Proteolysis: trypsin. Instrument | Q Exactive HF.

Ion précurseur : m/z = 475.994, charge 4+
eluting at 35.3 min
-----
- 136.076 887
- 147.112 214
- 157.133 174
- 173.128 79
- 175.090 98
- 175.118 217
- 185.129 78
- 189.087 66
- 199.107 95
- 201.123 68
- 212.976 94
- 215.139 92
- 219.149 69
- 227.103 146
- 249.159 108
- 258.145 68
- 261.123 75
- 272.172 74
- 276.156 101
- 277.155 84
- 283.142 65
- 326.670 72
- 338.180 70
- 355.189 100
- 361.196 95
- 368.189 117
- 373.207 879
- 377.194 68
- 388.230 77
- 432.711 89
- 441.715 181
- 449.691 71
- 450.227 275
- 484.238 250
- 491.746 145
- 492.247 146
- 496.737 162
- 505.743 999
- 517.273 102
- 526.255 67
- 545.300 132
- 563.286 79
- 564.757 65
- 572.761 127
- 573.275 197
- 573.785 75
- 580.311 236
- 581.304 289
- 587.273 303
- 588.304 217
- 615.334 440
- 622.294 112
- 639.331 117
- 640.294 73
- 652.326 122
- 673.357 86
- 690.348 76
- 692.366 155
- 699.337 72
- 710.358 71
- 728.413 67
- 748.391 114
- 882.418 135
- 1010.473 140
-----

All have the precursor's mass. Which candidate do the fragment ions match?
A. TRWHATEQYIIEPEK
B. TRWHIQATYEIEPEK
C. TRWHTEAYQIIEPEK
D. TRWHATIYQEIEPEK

Answer: A
b and y ions with a match: 14 for A, 5 for B, 9 for C and 8 for D.

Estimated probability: 99%
Interpreted peaks:
| m/z | ion |
|---|---|
| 136.076 | imm. Y |
| 147.112 | y1 |
| 199.107 | EP-28 internal |
| 227.103 | EP internal |
| 249.159 | YI-28 internal |
| 258.145 | y2-18 |
| 276.156 | y2 |
| 277.155 | YI internal |
| 326.670 | b5(2+) |
| 368.189 | b6-18(2+) |
| 373.207 | y3 |
| 377.194 | b6(2+) |
| 432.711 | b7-18(2+) |
| 441.715 | b7(2+) |
| 484.238 | y4-18 |
| 496.737 | b8-18(2+) |
| 505.743 | b8(2+) |
| 563.286 | b4-18 |
| 581.304 | b4 |
| 587.273 | b9(2+) |
| 615.334 | y5 |
| 652.326 | b5 |
| 728.413 | y6 |
| 882.418 | b7 |
| 1010.473 | b8 |